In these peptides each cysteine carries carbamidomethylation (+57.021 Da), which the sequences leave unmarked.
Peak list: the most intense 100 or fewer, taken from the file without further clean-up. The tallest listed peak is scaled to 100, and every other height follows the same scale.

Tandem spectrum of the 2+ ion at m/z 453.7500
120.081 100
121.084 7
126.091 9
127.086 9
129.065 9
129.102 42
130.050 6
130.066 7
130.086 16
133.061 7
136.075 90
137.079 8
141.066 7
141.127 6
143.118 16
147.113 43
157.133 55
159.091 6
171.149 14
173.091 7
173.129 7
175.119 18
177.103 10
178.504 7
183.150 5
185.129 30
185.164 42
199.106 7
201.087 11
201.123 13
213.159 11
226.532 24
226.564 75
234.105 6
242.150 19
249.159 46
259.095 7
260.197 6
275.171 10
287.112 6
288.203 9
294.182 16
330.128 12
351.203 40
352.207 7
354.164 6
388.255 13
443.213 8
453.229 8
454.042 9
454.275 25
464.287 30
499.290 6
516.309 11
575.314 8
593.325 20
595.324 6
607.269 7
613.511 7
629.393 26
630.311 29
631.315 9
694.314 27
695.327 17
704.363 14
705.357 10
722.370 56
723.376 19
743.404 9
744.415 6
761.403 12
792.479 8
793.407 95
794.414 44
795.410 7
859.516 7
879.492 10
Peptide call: IAEELGFK (0.99)
PTMs: none
Formula: C42H67N9O13
Monoisotopic mass: 905.4858 Da
Share of listed intensity explained: 47%
Backbone bonds with an ion: 7 of 7
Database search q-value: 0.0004
Species: Fervidobacterium changbaicum
Measured neutral mass: 905.485 Da
Residues the ladder does not order: none
Assignments: [(147.113, "y1"), (294.182, "y2"), (351.203, "y3"), (464.287, "y4"), (593.325, "y5"), (722.370, "y6"), (793.407, "y7"), (185.129, "b2"), (443.213, "b4"), (129.102, "y1-H2O"), (130.086, "y1-NH3"), (575.314, "y5-H2O"), (704.363, "y6-H2O"), (157.133, "a2"), (173.091, "internal AE-CO"), (201.087, "internal AE"), (259.095, "internal EE"), (330.128, "internal AEE"), (120.081, "Imm-F"), (121.084, "Imm-F isotope"), (352.207, "y3 isotope"), (723.376, "y6 isotope"), (794.414, "y7 isotope"), (795.410, "y7 2nd isotope")]

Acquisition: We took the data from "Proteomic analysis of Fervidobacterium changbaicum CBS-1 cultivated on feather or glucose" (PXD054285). Species: Fervidobacterium changbaicum. Sample details: strain: CBS-1; genome: CP026721. The proteins were cleaved with trypsin. Instrument: Orbitrap Exploris 480.